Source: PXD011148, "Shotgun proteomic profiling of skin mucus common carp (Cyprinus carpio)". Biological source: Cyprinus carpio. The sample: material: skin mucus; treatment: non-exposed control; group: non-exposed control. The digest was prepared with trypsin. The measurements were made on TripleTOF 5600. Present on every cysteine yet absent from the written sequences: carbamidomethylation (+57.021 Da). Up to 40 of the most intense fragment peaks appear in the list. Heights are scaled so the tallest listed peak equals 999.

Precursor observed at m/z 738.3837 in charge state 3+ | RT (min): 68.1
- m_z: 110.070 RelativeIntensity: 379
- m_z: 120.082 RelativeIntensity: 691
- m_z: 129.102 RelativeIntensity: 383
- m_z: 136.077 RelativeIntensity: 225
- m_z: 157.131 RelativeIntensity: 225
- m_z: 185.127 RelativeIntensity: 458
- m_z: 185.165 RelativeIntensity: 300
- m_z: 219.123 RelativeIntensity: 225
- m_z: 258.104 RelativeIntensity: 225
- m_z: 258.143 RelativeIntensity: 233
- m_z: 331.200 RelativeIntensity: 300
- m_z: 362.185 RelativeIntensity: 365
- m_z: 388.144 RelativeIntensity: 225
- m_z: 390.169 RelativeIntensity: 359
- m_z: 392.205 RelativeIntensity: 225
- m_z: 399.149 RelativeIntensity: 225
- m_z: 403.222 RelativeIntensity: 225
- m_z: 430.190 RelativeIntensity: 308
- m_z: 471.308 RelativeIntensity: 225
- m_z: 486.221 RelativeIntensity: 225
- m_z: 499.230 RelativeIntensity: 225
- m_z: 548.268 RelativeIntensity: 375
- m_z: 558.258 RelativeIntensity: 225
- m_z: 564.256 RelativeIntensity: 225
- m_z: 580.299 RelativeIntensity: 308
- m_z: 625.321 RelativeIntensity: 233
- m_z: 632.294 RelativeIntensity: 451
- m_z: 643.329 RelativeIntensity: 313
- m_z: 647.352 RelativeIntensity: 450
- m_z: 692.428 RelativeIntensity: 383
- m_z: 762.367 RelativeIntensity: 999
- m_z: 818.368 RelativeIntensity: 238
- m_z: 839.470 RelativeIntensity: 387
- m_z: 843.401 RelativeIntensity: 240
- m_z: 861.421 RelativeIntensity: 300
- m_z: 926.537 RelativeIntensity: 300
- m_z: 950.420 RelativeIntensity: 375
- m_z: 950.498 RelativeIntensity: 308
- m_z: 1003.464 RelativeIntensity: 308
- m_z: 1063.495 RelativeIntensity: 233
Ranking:
* LAETVQGKDEDTSFFSVLVK	0.60
Peak assignments: 692.428 (y6) | 926.537 (y8 +SF) | 950.498 (y17++) | 185.127 (b2 +LA) | 129.102 (y1-H2O) | 625.321 (b6-NH3) | 157.131 (a2) | 120.082 (Imm-F)